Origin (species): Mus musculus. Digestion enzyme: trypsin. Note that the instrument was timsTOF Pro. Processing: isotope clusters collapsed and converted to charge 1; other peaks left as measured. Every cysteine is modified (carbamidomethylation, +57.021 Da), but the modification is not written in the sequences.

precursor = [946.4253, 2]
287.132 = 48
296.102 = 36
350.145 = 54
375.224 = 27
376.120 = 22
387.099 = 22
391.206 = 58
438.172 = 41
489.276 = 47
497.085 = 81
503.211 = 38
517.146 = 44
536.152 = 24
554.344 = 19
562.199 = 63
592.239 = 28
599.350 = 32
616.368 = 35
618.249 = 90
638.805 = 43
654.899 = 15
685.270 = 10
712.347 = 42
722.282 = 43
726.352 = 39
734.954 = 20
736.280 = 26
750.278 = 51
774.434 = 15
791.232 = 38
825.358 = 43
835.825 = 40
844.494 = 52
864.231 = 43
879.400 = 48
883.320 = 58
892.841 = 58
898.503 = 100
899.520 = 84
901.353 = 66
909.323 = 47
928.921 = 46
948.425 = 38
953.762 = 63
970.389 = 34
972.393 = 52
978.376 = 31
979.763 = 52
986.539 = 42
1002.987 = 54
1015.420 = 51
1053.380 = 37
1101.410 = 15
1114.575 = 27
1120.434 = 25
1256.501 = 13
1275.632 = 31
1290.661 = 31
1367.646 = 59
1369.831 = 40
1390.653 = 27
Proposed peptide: IEMEDCESGPQLQDLK - good, 90%
Modifications: only the fixed ones
Theoretical neutral mass: 1890.8339 Da
Precursor error: +1.1 ppm
Bond coverage: 7 of 15
Protein: SPATA31 subfamily H member 1 (Spata31h1, A0A1W2P6U8)
Residues: 2199-2214
Measured neutral mass: 1890.836 Da
What each peak is:
898.503  y8
618.249  b5
825.358  y14(2+)
503.211  b4
616.368  y5
599.350  y5-NH3
375.224  y3
1114.575  y10